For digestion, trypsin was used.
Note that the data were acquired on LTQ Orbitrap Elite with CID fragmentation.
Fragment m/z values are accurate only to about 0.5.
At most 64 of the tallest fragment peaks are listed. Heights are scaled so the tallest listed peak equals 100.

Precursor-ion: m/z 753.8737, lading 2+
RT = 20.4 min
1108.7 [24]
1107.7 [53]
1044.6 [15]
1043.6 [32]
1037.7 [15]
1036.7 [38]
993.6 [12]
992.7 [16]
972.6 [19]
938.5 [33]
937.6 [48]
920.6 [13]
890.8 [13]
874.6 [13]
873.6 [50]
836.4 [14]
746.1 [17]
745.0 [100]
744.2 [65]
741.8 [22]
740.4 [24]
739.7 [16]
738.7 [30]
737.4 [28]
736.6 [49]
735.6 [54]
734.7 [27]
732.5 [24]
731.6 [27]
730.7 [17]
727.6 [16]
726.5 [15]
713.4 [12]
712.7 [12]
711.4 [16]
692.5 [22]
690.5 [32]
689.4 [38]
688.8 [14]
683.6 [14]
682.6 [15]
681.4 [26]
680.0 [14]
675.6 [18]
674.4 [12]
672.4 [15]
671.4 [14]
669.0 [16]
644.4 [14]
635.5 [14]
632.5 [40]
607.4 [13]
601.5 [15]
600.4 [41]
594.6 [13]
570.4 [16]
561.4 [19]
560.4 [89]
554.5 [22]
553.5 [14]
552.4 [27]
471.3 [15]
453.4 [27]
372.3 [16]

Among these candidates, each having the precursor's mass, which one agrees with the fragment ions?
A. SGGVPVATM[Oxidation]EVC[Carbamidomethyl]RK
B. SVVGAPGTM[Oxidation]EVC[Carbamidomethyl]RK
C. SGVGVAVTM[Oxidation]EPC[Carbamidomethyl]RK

Best fit: C

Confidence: 0.99
Peaks accounted for:
372.3  a5
453.4  b6-H2O
471.3  b6
552.4  b7-H2O
554.5  y9++
560.4  y4
561.4  y4 13C
570.4  b7
632.5  y11++
671.4  b8 or y5-H2O
672.4  y5-NH3
689.4  y5
745.0  parent-H2O++
836.4  y6
937.6  y7
938.5  y7 13C
1036.7  y8
1037.7  y8 13C
1107.7  y9
1108.7  y9 13C